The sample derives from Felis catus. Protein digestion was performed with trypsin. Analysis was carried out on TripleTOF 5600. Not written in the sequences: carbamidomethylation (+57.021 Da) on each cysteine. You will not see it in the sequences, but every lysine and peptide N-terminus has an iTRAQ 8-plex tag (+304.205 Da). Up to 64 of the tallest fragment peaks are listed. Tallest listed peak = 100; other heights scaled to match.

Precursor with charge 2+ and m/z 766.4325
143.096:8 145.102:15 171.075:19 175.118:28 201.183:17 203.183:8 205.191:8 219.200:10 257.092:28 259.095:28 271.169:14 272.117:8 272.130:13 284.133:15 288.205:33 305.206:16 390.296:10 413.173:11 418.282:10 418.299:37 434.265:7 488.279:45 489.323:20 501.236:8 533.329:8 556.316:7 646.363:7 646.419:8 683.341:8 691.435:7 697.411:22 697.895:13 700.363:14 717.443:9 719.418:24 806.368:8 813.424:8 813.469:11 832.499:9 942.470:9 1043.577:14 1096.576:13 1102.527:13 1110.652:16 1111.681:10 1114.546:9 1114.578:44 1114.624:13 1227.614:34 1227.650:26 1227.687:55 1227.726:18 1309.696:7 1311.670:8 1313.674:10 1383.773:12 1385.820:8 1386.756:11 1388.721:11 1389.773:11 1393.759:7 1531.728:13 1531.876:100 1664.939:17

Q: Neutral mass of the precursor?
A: 1530.850 Da, found by subtracting 1.00728 from the m/z and multiplying the difference by 2.

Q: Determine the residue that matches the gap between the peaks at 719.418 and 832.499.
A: The spacing comes out at 113.081. That corresponds to leucine or isoleucine (L/I), residue mass 113.084.

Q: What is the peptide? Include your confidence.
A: LATELPDAELR
Probability correct: 99%
Could also be: none close

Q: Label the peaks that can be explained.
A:
175.12: y1
288.21: y2
488.28: y4
700.36: y6
1114.58: y10
418.30: b1
719.42: b4
832.50: b5
683.34: y6-NH3
1096.58: y10-H2O
390.30: a1

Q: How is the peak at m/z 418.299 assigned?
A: m/z 418.299 is b1: the first residue (L), charge 1+.

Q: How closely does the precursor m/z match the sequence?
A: Using the theoretical m/z of 766.4353, one obtains an error of -3.6 ppm.